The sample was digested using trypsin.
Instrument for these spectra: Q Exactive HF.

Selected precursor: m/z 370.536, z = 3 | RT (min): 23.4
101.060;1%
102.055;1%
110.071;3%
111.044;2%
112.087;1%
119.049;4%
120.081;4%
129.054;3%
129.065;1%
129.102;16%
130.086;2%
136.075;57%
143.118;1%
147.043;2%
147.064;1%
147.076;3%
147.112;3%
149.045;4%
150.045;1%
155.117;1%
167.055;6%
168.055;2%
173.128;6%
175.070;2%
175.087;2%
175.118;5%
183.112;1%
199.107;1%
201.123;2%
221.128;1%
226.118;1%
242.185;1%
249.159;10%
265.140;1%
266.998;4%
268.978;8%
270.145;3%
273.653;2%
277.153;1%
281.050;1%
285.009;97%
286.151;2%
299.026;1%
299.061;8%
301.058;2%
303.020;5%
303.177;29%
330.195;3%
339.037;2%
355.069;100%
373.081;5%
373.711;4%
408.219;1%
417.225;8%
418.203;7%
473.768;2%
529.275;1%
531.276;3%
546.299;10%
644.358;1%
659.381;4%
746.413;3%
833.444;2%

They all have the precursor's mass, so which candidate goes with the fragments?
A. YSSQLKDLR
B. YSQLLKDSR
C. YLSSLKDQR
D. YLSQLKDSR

C - YLSSLKDQR. Totals of matched b and y ions: 2 for A, 2 for B, 13 for C and 7 for D.

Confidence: 99%
Matched peaks: 175.118 is y1; 303.177 is y2; 418.203 is y3; 546.299 is y4; 273.653 is y4++; 659.381 is y5; 330.195 is y5++; 746.413 is y6; 373.711 is y6++; 833.444 is y7; 417.225 is y7++; 473.768 is y8++; 277.153 is b2; 286.151 is y2-NH3; 529.275 is y4-NH3; 265.140 is y4-NH3++; 408.219 is y7-H2O++; 249.159 is a2; 112.087 is imm(R-NH3); 136.075 is imm(Y)